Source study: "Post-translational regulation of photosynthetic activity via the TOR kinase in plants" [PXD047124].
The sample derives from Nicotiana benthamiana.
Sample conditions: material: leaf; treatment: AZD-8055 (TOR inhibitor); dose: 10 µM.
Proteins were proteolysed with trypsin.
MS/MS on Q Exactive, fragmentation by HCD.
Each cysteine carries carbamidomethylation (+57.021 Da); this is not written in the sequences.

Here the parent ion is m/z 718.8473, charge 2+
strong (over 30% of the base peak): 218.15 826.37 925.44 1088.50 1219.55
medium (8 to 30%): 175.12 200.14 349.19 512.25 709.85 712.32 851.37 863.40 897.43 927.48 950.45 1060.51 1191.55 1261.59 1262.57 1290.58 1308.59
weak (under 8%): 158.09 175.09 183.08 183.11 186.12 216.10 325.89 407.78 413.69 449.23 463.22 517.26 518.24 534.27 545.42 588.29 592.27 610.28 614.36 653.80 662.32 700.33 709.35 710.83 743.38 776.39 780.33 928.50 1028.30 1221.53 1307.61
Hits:
1) [Acetyl]-ASPREENVYMAK 0.99
Mods: acetylation on the N-terminus
Molecular formula: C61H97N17O21S
Precursor mass error: +2.4 ppm
Fragment assignments:
ion	m/z
b2-H2O	183.08
y2-H2O	200.14
y2	218.15
y3	349.19
b7(2+)	413.69
b8(2+)	463.22
y4	512.25
y11-NH3(2+)	653.80
y11(2+)	662.32
precursor-H2O(2+)	709.85
b6	712.32
b7	826.37
b8	925.44
b9	1088.50
b10	1219.55
b11	1290.58